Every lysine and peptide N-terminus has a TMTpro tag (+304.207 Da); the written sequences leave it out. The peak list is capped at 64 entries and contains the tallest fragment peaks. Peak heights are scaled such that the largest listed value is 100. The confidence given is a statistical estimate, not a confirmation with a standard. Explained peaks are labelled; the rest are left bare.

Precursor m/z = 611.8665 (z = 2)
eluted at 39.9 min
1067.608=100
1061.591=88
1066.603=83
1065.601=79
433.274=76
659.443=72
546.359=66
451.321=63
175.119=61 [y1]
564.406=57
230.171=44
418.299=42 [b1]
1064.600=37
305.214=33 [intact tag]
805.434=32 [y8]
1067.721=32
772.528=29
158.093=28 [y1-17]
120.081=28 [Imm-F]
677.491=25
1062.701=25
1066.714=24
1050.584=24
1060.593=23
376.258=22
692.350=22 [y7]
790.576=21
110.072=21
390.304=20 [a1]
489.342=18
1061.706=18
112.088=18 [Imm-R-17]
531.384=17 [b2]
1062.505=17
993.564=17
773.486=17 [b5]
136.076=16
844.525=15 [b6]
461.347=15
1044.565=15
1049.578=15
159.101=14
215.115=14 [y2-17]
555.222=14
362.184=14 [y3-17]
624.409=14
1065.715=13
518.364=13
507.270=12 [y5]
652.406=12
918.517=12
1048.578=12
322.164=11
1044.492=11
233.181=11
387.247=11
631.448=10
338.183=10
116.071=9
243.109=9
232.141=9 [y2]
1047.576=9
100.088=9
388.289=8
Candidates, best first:
  LLGQGAFGR (99%)
PTMs: only the fixed ones; Monoisotopic mass: 1221.7154 Da; Intensity explained: 22%; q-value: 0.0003; Neutral mass: 1221.718 Da

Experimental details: Sampled organism(s): Mus musculus. Conditions of this sample: run type: fraction series; material: white adipose tissue; fraction: basic pH reverse phase fraction 40. Proteins were digested with trypsin. Instrument and fragmentation method: Q Exactive HF, HCD.